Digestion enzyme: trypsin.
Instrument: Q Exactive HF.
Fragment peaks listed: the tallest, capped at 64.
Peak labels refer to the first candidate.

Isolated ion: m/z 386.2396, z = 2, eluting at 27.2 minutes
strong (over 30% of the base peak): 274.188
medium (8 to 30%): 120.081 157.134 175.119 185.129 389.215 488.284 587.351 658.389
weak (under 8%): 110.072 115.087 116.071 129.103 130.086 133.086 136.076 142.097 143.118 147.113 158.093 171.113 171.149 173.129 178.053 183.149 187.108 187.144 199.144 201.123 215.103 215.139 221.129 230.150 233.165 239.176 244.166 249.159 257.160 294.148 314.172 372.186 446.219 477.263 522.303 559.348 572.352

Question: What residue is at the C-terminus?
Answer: Arginine, i.e. R.

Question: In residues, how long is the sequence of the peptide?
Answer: Residue count: 7.

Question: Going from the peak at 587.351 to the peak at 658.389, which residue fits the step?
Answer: Subtraction gives 71.038, which matches the residue mass of alanine (A) (71.037).

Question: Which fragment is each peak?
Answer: 143.118 = internal AV-CO | 157.134 = a2 | 158.093 = y1-NH3 | 171.113 = internal AV | 171.149 = internal VV-CO | 175.119 = y1 | 185.129 = b2 | 187.108 = internal VD-CO | 199.144 = internal VV | 215.103 = internal VD | 257.160 = y2-NH3 | 274.188 = y2 | 314.172 = internal VVD | 372.186 = y3-NH3 | 389.215 = y3 | 488.284 = y4 | 587.351 = y5 | 658.389 = y6

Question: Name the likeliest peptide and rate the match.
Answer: LAVVDVR
Confidence: 0.99

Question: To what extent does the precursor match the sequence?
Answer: The deviation from the calculated m/z of 386.2398 is -0.5 ppm.

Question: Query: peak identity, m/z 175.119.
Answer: m/z 175.119 is labelled y1, which refers to the last residue (R), charge 1+.